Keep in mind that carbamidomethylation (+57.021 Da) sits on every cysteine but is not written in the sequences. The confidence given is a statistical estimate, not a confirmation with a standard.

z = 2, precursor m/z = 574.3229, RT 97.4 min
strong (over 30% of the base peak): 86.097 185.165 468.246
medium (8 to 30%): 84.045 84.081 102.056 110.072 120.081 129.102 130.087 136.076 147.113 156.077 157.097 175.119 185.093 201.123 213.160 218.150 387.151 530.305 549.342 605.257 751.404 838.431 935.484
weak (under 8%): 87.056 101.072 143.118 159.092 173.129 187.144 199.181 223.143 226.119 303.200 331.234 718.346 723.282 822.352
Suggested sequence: VLPSSDFALAK, 99%
Calculated monoisotopic mass: 1146.6285 Da | Share of listed intensity explained: 73% | Source protein: Eukaryotic translation initiation factor 3 subunit K (eif-3.K, Q9XUP3) | Position in protein: 75-85 | Termini: one end was not made by the enzyme | Residues the ladder does not order: V1-L2, S5-D6, F7-A8
Identified fragments:
- 84.081: immonium K-NH3
- 86.097: immonium L/I
- 120.081: immonium F
- 129.102: y1-H2O
- 130.087: y1-NH3
- 147.113: y1
- 157.097: int(PS-CO)
- 185.093: int(PS)
- 185.165: a2
- 201.123: y2-NH3
- 213.160: b2
- 218.150: y2
- 331.234: y3
- 387.151: int(PSSD)
- 468.246: y9++
- 549.342: y5
- 605.257: int(PSSDFA)
- 751.404: y7
- 838.431: y8
- 935.484: y9

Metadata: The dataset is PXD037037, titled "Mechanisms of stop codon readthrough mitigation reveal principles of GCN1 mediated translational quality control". The study's record names Caenorhabditis elegans and Homo sapiens. Protein digestion was performed with trypsin. The instrument in this experiment was Q Exactive HF; ions were fragmented by HCD.